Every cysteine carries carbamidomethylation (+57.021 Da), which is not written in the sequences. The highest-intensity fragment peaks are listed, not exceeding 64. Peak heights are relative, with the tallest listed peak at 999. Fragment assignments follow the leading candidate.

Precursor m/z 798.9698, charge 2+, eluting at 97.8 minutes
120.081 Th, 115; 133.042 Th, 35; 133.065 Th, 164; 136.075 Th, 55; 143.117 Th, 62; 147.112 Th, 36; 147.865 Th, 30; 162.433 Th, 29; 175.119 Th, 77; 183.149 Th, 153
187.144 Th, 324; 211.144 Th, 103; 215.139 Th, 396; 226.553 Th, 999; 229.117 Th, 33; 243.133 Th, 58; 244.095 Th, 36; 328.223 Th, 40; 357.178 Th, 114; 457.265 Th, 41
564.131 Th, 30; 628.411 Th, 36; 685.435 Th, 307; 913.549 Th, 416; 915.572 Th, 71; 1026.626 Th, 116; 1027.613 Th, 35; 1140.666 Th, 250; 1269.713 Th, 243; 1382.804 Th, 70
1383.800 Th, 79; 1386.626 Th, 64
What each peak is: 175.119 y(1) +R; 628.411 y(6); 685.435 y(7) +G; 913.549 y(9) +DI; 1026.626 y(10) +I; 1140.666 y(11) +N; 1269.713 y(12) +E; 1382.804 y(13) +I; 215.139 b(2) +TL; 328.223 b(3) +I; 457.265 b(4) +E; 187.144 a(2); 229.117 int(ID); 243.133 int(IE); 244.095 int(EN); 357.178 int(IEN); 1383.800 y(13) iso1
Likeliest peptide: TLIENIDIGGVALLR
Confidence in the match: 0.99
Modifications: none | Calculated monoisotopic mass: 1595.9247 Da | Error: +0.2 ppm | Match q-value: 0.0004 | Protein: IMP cyclohydrolase (CBS1_04930, A0ABX5QRN1) | Residues: 118-132 | Species: Fervidobacterium changbaicum

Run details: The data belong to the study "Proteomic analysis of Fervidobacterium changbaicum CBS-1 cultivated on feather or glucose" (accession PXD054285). Source organism: Fervidobacterium changbaicum. Sample conditions: strain: CBS-1; genome: CP026721. The digest was prepared with trypsin. Instrument for these spectra: Orbitrap Exploris 480.